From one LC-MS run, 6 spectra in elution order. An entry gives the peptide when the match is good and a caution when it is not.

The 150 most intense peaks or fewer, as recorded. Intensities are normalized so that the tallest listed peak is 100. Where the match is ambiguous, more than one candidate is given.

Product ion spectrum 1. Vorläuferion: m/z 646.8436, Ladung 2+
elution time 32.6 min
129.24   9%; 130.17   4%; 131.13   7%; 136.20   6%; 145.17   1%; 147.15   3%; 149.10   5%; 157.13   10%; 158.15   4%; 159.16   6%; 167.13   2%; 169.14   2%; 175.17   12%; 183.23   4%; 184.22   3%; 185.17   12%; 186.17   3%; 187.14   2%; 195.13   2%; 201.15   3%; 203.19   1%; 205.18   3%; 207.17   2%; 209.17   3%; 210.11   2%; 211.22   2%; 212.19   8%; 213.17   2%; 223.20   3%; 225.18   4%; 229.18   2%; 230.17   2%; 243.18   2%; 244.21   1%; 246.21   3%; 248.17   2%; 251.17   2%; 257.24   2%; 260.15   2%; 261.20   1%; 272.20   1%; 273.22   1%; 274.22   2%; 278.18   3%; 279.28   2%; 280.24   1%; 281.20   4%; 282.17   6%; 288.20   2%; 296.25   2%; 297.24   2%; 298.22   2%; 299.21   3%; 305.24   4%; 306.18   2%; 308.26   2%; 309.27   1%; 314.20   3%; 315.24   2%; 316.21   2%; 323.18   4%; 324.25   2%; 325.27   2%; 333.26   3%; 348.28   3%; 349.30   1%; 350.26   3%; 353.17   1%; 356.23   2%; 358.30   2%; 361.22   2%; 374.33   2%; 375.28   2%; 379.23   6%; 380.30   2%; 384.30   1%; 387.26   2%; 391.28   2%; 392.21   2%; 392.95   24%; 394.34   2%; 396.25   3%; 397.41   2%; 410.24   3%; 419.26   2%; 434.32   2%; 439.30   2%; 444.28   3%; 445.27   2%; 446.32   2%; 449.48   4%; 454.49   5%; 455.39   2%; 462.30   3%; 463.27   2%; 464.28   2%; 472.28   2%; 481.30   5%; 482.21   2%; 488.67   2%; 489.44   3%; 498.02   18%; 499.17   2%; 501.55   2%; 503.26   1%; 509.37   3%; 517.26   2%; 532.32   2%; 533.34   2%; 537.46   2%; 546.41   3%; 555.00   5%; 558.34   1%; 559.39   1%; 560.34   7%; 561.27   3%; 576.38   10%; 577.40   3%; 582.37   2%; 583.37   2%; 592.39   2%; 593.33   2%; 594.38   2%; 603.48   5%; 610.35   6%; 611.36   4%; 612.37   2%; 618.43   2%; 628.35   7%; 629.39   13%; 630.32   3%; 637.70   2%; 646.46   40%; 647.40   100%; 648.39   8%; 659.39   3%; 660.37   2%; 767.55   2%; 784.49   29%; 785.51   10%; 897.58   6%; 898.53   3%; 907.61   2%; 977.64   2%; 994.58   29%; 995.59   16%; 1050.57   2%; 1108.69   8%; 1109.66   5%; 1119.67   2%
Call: SPNPLHASNTVR [0.99]
Theoretical neutral mass: 1291.6633 Da; Cleavages seen: 10 of 11; Observed mass: 1291.673 Da
Peak assignments:
157.13,a2
167.13,b2-H2O
175.17,y1
185.17,b2
257.24,y2-NH3
274.22,y2
281.20,b3-H2O
282.17,b3-NH3
299.21,b3
358.30,y3-NH3
375.28,y3
379.23,b4-NH3
380.30,b4-NH3 isotope
392.95,y7^2+
396.25,b4
449.48,y8^2+
472.28,y4-NH3
481.30,a5
489.44,y4
498.02,y9^2+
509.37,b5
555.00,y10^2+
558.34,y5-H2O
576.38,y5
577.40,y5 isotope
603.48,y11^2+
618.43,a6
628.35,b6-H2O
629.39,b6-NH3 or y6-H2O
784.49,y7
785.51,y7 isotope
897.58,y8
898.53,y8 isotope
994.58,y9
995.59,y9 isotope
1108.69,y10
1109.66,y10 isotope

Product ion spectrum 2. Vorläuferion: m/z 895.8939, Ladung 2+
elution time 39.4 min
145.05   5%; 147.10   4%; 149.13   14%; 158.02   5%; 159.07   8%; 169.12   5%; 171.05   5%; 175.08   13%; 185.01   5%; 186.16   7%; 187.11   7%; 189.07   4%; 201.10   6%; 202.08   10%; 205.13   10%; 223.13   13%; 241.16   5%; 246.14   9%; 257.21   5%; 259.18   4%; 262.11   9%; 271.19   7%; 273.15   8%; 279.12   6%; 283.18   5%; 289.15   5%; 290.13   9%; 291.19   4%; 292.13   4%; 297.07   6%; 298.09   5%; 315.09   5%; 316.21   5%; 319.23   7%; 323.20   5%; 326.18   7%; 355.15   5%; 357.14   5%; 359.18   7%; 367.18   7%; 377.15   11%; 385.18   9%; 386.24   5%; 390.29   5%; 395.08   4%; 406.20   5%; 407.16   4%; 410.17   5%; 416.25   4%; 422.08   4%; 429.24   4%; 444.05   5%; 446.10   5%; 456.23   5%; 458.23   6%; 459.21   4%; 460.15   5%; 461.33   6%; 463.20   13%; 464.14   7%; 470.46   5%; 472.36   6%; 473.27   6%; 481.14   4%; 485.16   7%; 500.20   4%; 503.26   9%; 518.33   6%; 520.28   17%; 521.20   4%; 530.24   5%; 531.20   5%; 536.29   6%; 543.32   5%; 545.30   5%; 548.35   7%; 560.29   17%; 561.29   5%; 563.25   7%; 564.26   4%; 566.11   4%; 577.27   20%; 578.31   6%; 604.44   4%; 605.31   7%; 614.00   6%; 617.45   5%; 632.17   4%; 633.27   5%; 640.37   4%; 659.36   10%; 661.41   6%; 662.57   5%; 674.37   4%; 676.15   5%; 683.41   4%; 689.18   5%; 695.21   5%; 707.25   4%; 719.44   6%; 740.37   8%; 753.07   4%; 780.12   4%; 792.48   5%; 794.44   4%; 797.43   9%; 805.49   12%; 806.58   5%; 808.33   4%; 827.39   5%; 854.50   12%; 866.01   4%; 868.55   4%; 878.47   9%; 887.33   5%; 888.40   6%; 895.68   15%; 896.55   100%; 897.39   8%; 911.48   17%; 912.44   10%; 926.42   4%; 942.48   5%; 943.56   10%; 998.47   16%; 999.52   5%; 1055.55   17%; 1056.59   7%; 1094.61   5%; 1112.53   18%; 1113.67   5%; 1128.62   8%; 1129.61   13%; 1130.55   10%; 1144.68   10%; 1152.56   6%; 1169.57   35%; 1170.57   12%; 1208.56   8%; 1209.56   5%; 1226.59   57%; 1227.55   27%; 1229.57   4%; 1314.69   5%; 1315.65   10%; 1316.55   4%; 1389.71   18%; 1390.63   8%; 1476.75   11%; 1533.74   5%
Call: C(cam)ESVSVWHMNANEAR isolated at M+1 [0.65]; else C(cam)ESVSVWHMN(deam)ANEAR [0.30]
Observed mass: 1789.773 Da (M+1 peak)
Peak assignments under the best match:
159.07,imm(W)
175.08,y1
246.14,y2
262.11,a2
290.13,b2
359.18,b3-H2O
377.15,b3
458.23,b4-H2O
545.30,b5-H2O
560.29,y5
561.29,y5 isotope
563.25,b5
674.37,y6
805.49,y7
806.58,y7 isotope
808.33,b14^2+
942.48,y8
1128.62,y9
1227.55,y10
1314.69,y11

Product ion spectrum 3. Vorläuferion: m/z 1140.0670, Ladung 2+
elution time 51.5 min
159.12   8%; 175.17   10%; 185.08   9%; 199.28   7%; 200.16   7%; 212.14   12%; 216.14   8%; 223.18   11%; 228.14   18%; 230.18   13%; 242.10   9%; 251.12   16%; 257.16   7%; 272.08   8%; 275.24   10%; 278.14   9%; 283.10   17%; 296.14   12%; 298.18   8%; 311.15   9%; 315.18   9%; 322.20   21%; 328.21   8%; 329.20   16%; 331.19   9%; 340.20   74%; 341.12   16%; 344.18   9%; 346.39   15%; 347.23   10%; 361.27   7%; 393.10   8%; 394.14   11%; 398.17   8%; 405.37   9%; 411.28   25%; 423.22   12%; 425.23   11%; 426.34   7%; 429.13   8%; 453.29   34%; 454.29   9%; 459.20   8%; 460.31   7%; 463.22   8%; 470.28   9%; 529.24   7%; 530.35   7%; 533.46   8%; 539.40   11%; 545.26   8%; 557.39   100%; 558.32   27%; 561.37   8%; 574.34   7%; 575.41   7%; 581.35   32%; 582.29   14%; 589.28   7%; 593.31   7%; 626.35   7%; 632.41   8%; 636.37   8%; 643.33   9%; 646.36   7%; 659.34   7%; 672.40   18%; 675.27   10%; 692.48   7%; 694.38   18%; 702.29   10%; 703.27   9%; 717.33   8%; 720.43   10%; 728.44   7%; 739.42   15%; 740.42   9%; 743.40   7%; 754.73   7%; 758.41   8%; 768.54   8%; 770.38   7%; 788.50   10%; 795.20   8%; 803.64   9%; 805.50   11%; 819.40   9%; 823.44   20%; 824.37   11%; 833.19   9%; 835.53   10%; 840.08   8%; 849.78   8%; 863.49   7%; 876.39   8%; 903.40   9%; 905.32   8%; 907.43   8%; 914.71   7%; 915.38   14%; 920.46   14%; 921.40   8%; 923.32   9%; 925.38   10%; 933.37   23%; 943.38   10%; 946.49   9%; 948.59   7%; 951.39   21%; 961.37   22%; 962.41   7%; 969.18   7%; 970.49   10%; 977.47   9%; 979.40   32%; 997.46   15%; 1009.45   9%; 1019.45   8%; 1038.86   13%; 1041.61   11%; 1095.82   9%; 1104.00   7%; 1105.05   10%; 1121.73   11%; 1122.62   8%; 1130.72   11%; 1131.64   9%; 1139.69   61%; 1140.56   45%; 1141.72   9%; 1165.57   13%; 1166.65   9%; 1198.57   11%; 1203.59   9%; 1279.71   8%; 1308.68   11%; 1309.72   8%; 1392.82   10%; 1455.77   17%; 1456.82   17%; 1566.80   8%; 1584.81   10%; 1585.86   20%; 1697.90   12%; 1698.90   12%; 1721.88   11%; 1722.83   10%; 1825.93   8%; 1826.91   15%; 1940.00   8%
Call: TTHIQLEFC(cam)VETFDPNAKK isolated at M+1 [0.99]
Theoretical neutral mass: 2277.1100 Da; Cleavages seen: 13 of 18; Observed mass: 2278.119 Da (M+1 peak)
Peak assignments:
175.17,a2
185.08,b2-H2O
257.16,y2-H2O
275.24,y2
322.20,b3-H2O
328.21,y3-H2O
340.20,b3
346.39,y3
425.23,a4
453.29,b4
454.29,b4 isotope
460.31,y4
539.40,y5-H2O
557.39,y5
558.32,y5 isotope
581.35,b5
582.29,b5 isotope
672.40,y6
694.38,b6
728.44,y12^2+
805.50,b7-H2O
819.40,y7
823.44,b7
824.37,b7 isotope
920.46,y8
921.40,y8 isotope
970.49,b8
1130.72,precursor-H2O^2+
1308.68,y11
1309.72,y11 isotope
1455.77,y12
1456.82,y12 isotope
1566.80,y13-H2O
1584.81,y13
1697.90,y14
1698.90,y14 isotope
1721.88,b14
1722.83,b14 isotope
1825.93,y15

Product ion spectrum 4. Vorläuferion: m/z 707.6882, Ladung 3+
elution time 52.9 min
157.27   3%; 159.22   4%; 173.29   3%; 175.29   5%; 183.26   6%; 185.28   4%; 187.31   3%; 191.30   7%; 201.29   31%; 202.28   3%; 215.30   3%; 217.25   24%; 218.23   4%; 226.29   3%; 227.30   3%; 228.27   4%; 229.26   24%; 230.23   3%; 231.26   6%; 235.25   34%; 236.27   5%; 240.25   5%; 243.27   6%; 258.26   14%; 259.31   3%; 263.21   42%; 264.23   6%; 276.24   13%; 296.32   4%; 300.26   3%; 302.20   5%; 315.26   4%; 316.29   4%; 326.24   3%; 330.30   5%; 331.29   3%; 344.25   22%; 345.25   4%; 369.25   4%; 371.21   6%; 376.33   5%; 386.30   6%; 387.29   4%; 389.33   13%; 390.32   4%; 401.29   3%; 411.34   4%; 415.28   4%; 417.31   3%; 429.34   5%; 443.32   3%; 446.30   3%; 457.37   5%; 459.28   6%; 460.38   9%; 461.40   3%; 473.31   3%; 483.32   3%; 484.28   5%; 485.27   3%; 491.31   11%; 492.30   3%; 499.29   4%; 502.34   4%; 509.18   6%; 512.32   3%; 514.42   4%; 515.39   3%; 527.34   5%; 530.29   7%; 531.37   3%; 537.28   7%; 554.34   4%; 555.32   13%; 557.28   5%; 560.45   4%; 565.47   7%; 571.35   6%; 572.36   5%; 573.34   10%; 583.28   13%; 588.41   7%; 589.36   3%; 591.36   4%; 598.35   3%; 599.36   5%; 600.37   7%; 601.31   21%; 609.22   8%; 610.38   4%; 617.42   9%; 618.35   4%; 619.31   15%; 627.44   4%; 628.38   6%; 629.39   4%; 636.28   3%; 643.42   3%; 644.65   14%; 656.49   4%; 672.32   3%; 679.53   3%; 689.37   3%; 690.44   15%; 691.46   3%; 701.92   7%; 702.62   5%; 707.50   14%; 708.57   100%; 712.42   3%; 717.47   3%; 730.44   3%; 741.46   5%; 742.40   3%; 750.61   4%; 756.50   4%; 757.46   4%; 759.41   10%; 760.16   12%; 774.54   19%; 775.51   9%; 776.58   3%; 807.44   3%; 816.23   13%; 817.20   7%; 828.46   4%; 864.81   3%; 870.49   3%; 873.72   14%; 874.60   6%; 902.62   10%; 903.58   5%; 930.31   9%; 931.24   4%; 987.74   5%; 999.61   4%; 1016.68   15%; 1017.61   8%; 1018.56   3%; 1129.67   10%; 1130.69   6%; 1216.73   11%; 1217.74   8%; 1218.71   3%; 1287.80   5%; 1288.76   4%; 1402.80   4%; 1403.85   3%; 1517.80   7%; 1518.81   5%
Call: FDLDIDDASLNKGQ(deam)QALEK [0.85]; else FDLDIDDASLNKGQQ(deam)ALEK [0.15]
Theoretical neutral mass: 2120.0273 Da; Cleavages seen: 17 of 18; Observed mass: 2120.043 Da
Peak assignments under the best match:
235.25,a2
258.26,y2-H2O
263.21,b2
276.24,y2
376.33,b3
389.33,y3
390.32,y3 isotope
443.32,y4-NH3
460.38,y4
461.40,y4 isotope
473.31,b4-H2O
491.31,b4
492.30,b4 isotope
565.47,y10^2+
571.35,y5-NH3
588.41,y5
589.36,y5 isotope
601.31,b11-H2O^2+
644.65,y12^2+
717.47,y6
756.50,y7-H2O
759.41,y14^2+
774.54,y7
775.51,y7 isotope
816.23,y15^2+
873.72,y16^2+
902.62,y8
903.58,y8 isotope
930.31,y17^2+
987.74,y18^2+
1016.68,y9
1017.61,y9 isotope
1129.67,y10
1130.69,y10 isotope
1216.73,y11
1217.74,y11 isotope
1287.80,y12
1288.76,y12 isotope
1402.80,y13
1403.85,y13 isotope
1517.80,y14
1518.81,y14 isotope

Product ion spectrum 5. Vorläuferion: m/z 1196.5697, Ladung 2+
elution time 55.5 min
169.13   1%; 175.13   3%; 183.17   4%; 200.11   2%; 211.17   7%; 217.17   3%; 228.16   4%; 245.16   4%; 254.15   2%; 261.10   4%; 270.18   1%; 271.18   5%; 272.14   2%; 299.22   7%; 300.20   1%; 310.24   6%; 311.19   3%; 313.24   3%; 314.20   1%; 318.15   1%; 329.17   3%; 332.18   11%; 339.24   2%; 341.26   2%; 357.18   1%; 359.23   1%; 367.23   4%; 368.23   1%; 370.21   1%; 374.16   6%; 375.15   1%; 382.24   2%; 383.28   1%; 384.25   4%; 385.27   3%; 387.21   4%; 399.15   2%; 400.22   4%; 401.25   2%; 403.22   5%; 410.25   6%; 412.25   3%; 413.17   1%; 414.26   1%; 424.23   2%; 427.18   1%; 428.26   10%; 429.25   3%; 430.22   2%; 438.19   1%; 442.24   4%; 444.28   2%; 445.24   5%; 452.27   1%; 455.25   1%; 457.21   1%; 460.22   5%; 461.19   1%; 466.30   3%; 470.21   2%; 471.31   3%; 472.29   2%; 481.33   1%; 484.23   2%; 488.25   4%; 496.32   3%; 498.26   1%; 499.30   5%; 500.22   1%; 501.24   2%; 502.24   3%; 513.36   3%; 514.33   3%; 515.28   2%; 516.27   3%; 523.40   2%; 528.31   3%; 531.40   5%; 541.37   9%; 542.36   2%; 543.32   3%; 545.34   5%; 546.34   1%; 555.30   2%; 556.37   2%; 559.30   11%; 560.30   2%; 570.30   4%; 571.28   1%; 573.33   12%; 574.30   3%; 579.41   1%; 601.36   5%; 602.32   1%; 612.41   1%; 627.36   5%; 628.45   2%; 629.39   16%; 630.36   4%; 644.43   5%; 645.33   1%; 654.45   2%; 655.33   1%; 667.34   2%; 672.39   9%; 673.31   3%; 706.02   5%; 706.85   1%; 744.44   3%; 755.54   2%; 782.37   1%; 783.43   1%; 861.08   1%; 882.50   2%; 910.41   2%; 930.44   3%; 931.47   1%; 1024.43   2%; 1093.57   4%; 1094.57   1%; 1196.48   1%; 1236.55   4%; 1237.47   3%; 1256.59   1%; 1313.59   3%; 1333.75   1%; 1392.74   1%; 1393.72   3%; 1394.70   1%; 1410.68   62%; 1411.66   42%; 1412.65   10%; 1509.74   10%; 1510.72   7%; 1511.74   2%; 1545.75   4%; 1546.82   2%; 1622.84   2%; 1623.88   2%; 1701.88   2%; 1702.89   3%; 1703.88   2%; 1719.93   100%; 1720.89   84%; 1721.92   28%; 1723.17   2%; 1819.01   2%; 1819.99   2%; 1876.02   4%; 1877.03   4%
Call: IMEAAGVPIVPGYYGEDQNPDR isolated at M+1 [0.85]
Theoretical neutral mass: 2390.1213 Da; Cleavages seen: 17 of 21; Observed mass: 2391.125 Da (M+1 peak)
Peak assignments:
175.13,y1
217.17,a2
245.16,b2
374.16,b3
375.15,b3 isotope
387.21,y3
428.26,b4-NH3
429.25,b4-NH3 isotope
445.24,b4
484.23,y4-NH3
488.25,a5
501.24,y4
516.27,b5
545.34,a6
555.30,b6-H2O
573.33,b6
574.30,b6 isotope
629.39,y5
630.36,y5 isotope
644.43,a7
654.45,b7-H2O
672.39,b7
673.31,b7 isotope
706.02,y12^2+
744.44,y6
755.54,y13^2+
930.44,y8
931.47,y8 isotope
1093.57,y9
1094.57,y9 isotope
1313.59,y11
1393.72,y12-NH3
1394.70,y12-NH3 isotope
1410.68,y12
1411.66,y12 isotope
1509.74,y13
1510.72,y13 isotope
1622.84,y14
1623.88,y14 isotope
1702.89,y15-NH3
1703.88,y15-NH3 isotope
1719.93,y15
1720.89,y15 isotope
1876.02,y17
1877.03,y17 isotope

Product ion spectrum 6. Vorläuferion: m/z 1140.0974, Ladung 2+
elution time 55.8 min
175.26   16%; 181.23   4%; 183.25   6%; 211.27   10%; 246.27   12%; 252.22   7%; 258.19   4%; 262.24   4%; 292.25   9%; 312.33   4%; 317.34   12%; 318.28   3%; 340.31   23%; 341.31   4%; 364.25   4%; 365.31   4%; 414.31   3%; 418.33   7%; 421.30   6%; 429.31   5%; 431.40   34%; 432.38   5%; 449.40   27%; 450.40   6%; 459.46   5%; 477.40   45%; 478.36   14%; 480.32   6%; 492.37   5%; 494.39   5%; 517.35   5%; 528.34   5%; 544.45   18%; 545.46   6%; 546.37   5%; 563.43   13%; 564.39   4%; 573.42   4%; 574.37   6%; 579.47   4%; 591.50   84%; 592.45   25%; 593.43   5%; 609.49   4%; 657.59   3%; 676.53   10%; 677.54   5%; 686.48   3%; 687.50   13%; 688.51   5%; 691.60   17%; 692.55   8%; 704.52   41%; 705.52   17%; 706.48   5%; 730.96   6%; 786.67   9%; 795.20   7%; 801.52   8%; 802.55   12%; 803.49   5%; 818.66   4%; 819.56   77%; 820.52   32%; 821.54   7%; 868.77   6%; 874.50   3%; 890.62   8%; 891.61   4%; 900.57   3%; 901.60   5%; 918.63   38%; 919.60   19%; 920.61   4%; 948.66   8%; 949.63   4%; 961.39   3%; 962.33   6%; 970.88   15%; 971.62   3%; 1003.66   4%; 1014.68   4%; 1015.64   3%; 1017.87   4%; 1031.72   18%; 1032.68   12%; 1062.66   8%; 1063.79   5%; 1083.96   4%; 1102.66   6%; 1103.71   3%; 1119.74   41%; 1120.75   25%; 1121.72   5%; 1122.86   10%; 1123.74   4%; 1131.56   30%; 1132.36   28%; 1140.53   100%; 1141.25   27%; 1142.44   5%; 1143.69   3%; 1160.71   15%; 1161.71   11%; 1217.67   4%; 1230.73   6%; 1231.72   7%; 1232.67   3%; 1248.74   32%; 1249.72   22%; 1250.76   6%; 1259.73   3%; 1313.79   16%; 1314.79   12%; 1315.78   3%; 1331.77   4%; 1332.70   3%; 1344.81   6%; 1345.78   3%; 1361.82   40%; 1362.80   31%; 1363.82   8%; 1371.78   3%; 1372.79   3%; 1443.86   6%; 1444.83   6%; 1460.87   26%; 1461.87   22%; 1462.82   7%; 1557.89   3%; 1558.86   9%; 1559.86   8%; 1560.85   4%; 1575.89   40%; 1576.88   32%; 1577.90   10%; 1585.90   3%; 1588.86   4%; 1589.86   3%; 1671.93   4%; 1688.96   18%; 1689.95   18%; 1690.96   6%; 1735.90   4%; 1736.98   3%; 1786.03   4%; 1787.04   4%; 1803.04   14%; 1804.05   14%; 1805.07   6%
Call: no peptide assigned
Observed mass: 2278.180 Da

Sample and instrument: The sample was sourced from Trypanosoma brucei. Biotin labelling (100 µM, 20 min), mitochondrial isolation, streptavidin bead pulldown, SDS-aided on-bead precipitation and trypsin digestion; nano-LC on a 65 cm CSH C18 column, Orbitrap Fusion Lumos, DDA with HCD and ion trap MS2. Sample conditions: strain: procyclic form 29-13; material: mitochondrial extract; extract: streptavidin pulldown of biotinylated proteins; genotype: parental (no TurboID). Enzymatic digestion was performed using trypsin. MS/MS on Orbitrap Fusion Lumos, fragmentation by HCD. Fragment tolerance: 0.5 m/z.